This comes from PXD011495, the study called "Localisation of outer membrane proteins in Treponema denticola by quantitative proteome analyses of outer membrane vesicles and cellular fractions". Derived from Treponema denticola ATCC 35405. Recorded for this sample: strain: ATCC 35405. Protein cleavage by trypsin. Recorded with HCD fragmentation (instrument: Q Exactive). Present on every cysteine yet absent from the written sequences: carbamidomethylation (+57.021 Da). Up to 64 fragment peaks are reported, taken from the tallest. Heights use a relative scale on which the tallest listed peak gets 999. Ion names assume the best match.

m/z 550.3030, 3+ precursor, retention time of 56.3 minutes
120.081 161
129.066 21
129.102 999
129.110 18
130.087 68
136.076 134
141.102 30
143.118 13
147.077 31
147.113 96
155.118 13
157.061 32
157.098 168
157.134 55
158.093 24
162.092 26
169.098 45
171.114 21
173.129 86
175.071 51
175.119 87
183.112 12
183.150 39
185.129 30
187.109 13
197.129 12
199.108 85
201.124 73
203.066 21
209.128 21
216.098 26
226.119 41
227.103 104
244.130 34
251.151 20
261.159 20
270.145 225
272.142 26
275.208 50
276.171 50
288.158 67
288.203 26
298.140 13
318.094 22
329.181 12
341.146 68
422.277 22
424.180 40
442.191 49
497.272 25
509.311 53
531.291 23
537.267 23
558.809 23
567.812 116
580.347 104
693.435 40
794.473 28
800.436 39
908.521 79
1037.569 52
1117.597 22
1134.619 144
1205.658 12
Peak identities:
147.113: y1
275.208: y2
422.277: y3
509.311: y4
580.347: y5
693.435: y6
794.473: y7
908.521: y8
1037.569: y9
1134.619: y10
567.812: y10++
1205.658: y11
157.098: b2
244.130: b3
130.087: y1-NH3
1117.597: y10-NH3
558.809: y10-H2O++
226.119: b3-H2O
497.272: b6-H2O
129.102: a2
141.102: int AP-CO
147.077: int SS-CO
157.061: int SS-H2O
157.134: int LA-CO
169.098: int AP
173.129: int SL-CO
175.071: int SS
183.112: int SL-H2O
185.129: int LA
187.109: int VS
199.108: int PE-CO
201.124: int SL
216.098: int NT
227.103: int PE
270.145: int SSL-H2O
276.171: int FK
288.158: int SSL
298.140: int APE
329.181: int NTI
341.146: int PEN
442.191: int PENT
120.081: imm F
ID: GVSSLAPENTIASFKK
Probability correct: 0.99
Modified residues: none
Molecular formula: C73H121N19O24
Monoisotopic mass: 1647.8832 Da
Error: +2.4 ppm
Share of listed intensity explained: 84%
Cleavages seen: 13 of 15
Protein: Glycerophosphoryl diester phosphodiesterase, putative (TDE_0799, Q73PK0)
Residues: 19-34
Order not shown by the fragments: G1-V2, S4-L5